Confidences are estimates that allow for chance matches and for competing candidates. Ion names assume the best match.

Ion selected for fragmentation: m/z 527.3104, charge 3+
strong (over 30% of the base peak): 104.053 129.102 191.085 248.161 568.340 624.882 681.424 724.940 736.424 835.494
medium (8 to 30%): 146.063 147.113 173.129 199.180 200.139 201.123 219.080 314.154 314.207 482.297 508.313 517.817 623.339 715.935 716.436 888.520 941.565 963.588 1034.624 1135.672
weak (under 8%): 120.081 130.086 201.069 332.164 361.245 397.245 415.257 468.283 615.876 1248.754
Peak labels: 104.05 (imm(M)) | 724.94 (y13(2+)) | 624.88 (y11(2+)) | 129.10 (y1-H2O) | 835.49 (y7) | 568.34 (y10(2+)) | 736.42 (y6) | 248.16 (y2) | 191.09 (a2) | 681.42 (y12(2+)) | 508.31 (y4) | 1135.67 (y10) | 963.59 (y8) | 219.08 (b2) | 1034.62 (y9) | 201.12 (internal-SL) | 623.34 (y5) | 147.11 (y1) | 173.13 (internal-SL-CO) | 314.15 (b3-H2O) | 716.44 (y13-H2O(2+) isotope) | 715.94 (y13-H2O(2+)) | 482.30 (y8(2+)) | 517.82 (y9(2+)) | 314.21 (internal-SLL) | 200.14 (internal-AK) | 201.07 (b2-H2O) | 361.25 (y3) | 130.09 (y1-NH3) | 120.08 (imm(F)) | 615.88 (y11-H2O(2+)) | 1248.75 (y11) | 415.26 (internal-SLLT) | 332.16 (b3)
Possible peptides: {"MSLLTAKVLDFLTK": "near certain, 99%"}
Chemical formula: C73H126N16O20S
Calculated mass: 1578.9055 Da
Precursor mass error: +2.4 ppm
Bond coverage: 13 of 13
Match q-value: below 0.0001
Taxon: Akkermansia muciniphila

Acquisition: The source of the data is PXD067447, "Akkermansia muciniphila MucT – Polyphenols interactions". The sample under study is from Akkermansia muciniphila ATCC BAA-835. The protease used was trypsin. The mass spectrometer used was Orbitrap Exploris 480, with HCD as the fragmentation method.